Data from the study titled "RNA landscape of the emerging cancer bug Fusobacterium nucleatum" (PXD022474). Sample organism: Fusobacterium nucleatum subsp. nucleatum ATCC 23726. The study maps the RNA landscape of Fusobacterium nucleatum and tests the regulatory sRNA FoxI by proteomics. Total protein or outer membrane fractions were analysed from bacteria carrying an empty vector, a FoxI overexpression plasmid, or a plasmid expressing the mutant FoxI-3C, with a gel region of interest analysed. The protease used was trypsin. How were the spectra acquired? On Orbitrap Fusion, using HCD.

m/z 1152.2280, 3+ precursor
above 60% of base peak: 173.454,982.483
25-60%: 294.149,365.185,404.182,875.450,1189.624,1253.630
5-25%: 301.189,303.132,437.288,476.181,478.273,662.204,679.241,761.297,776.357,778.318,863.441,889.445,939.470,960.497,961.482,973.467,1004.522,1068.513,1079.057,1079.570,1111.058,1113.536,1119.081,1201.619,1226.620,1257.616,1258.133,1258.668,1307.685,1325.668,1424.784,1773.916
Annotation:
294.15,y(2) +M(+15.99)K
365.19,y(3) +A
478.27,y(4) +I
939.47,y(9)
1068.51,y(10) +E
1253.63,y(12) +GK
303.13,b(3) +TSN
404.18,b(4) +T
679.24,b(6) +C(+57.02)D
778.32,b(7) +V
301.19,y(3)-CH4SO
1189.62,y(12)-CH4SO
1773.92,y(18)-H2O
662.20,b(6)-NH3
761.30,b(7)-NH3
Best candidate: TSNTC(+57.02)DVVLEDC(+57.02)RIPASALVGKEGEGFAIAM(+15.99)K (0.90)
Chemical formula: C145H240N40O51S3 | Calculated mass: 3453.6578 Da | Error: +1.3 ppm | Share of listed intensity explained: 36% | Protein match: Acyl-CoA dehydrogenase, C-terminal domain protein (acdA, D5REL3) | Position in protein: 204-235 | Protein's organism: Fusobacterium nucleatum